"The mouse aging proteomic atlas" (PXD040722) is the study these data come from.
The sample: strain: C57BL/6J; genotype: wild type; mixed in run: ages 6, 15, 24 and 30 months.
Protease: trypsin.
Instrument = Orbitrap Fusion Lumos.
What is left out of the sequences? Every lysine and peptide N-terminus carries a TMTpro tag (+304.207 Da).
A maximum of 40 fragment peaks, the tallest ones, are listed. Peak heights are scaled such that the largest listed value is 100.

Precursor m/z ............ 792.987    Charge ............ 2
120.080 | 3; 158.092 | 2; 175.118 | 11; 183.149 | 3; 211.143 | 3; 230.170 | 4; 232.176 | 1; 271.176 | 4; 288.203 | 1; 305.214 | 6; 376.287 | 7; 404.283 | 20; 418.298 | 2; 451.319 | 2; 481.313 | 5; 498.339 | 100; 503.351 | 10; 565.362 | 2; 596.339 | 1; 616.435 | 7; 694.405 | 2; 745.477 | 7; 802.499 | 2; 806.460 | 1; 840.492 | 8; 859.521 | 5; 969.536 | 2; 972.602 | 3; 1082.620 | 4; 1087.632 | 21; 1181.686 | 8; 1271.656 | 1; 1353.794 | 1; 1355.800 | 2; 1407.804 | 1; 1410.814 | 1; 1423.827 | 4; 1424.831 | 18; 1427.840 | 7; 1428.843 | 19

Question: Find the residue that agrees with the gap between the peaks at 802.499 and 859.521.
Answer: Peak-to-peak difference 57.022; matches glycine (G), residue mass 57.021.

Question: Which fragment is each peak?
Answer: y1 175.118 | y2 288.203 | y4 498.339 | y8 840.492 | y9 969.536 | y10 1082.620 | y11 1181.686 | b1 404.283 | b2 503.351 | b3 616.435 | b4 745.477 | b5 802.499 | b6 859.521 | b7 972.602 | b8 1087.632 | y1-NH3 158.092 | y2-NH3 271.176 | y4-NH3 481.313 | y5-NH3 596.339 | a1 376.287 | int(PI-CO) 183.149 | int(PI) 211.143 | intact tag 305.214

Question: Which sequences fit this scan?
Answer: VVLEGGIDPILR - confident